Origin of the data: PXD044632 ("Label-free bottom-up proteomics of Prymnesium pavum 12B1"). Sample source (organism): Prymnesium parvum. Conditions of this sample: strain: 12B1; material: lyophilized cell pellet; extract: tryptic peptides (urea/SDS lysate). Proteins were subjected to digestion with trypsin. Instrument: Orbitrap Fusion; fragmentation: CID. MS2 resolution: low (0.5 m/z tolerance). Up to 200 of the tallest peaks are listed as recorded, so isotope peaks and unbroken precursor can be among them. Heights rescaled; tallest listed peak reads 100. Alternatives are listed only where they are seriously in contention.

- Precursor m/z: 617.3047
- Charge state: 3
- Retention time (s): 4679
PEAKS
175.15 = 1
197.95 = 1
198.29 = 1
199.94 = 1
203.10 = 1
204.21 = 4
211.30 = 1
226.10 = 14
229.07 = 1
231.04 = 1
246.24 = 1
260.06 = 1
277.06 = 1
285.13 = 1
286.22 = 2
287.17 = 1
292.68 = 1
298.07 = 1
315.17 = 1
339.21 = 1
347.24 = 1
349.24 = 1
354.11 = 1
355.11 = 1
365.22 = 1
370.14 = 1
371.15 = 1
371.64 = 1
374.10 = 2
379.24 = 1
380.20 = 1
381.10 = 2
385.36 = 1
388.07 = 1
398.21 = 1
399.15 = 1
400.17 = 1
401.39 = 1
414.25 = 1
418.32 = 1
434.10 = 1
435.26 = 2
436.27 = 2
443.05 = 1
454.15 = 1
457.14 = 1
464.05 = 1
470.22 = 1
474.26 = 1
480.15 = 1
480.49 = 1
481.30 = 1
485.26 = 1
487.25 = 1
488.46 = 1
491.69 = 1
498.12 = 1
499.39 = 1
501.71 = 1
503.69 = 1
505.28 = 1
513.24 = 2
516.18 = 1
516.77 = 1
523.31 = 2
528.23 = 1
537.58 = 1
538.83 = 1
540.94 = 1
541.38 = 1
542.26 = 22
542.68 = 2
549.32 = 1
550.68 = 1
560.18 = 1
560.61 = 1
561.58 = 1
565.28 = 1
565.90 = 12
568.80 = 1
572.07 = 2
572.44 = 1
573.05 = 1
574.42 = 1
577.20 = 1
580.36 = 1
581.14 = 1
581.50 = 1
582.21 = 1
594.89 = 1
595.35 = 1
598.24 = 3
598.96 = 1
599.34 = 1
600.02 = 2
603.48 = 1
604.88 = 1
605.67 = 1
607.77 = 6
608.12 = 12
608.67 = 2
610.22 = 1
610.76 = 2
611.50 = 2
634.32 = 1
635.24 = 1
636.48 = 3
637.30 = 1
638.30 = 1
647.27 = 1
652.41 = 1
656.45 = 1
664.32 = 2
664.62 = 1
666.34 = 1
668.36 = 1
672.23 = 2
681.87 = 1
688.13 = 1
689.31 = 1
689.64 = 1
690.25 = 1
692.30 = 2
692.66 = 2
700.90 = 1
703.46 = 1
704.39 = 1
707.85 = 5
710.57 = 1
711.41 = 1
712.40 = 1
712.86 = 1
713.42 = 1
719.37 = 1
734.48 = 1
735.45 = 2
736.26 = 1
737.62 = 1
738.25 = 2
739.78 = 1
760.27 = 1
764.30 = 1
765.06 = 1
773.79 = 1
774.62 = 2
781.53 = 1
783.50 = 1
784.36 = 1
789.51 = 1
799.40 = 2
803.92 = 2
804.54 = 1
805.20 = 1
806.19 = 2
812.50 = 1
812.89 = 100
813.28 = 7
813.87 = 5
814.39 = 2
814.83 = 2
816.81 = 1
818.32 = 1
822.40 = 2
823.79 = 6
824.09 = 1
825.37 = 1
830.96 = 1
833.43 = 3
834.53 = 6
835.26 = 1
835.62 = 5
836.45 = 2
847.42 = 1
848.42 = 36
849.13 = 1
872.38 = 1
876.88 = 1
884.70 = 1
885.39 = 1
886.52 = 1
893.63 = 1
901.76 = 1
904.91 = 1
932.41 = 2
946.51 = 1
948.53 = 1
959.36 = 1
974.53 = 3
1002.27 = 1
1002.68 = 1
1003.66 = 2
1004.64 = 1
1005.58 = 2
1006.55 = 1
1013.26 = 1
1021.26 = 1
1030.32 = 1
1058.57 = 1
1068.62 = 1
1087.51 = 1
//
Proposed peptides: {"GPAPLSLALAHC[Carbamidomethyl]DEVDGK": "99%"}
Elemental formula: C79H128N22O27S
Error: -6.3 ppm
Bond coverage: 6 of 17
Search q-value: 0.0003
Source protein: plastoquinol--plastocyanin reductase (AB1Y20_010251, A0AB34K3G1)
Protein's organism: Prymnesium parvum
Order not fixed by the main ion series: G1-P2, P4-L5, A8-D16, G17-K18
Identified fragments:
ion	m/z
y2	204.21
b3	226.10
b5	436.27
y15+++	542.26
y16+++	565.90
y11++	608.12
precursor-H2O+++	611.50
b7	636.48
b7 M+1	637.30
y12++	664.32
y15++	812.89
y16++	848.42